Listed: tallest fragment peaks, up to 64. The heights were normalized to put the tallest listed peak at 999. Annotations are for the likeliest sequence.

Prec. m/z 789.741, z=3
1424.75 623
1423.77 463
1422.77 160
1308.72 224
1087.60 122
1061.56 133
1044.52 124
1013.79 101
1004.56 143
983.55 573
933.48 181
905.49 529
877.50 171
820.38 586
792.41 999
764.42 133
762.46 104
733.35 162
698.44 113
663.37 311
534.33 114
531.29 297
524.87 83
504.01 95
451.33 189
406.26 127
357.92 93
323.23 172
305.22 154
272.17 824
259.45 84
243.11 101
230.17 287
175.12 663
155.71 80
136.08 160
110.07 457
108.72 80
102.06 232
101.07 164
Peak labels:
| m/z | ion |
|---|---|
| 175.12 | y1 |
| 531.29 | y4 |
| 733.35 | y6 |
| 820.38 | y7 |
| 406.26 | b1 |
| 534.33 | b2 |
| 663.37 | b3 |
| 792.41 | b4 |
| 905.49 | b5 |
| 1004.56 | b6 |
| 1087.60 | b7-H2O |
| 764.42 | a4 |
| 877.50 | a5 |
| 101.07 | Q immonium |
| 102.06 | E immonium |
| 305.22 | intact tag |
Peptide call: [TMTpro]-TQEELVTSNQLSSDLNER (0.99)
Modifications: a TMTpro tag on the N-terminus; Elemental formula: C91[13C]7H164N26[15N]2O39; Backbone bonds with an ion: 10 of 17; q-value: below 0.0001; Protein match: Golgin subfamily A member 1 (Golga1, Q9CW79); Protein positions: 212-229; Organism: Mus musculus; Observed mass: 2366.201 Da; Order not shown by the fragments: T7-L11, S13-D14, L15-E17

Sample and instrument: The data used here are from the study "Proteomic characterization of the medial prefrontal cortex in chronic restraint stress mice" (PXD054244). Sample organism: Mus musculus. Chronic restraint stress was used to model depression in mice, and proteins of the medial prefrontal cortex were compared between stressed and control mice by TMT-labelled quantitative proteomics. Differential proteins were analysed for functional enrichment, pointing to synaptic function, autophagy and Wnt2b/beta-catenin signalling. The sample: material: medial prefrontal cortex. Protein digestion was performed with trypsin. Acquisition instrument: Orbitrap Fusion Lumos.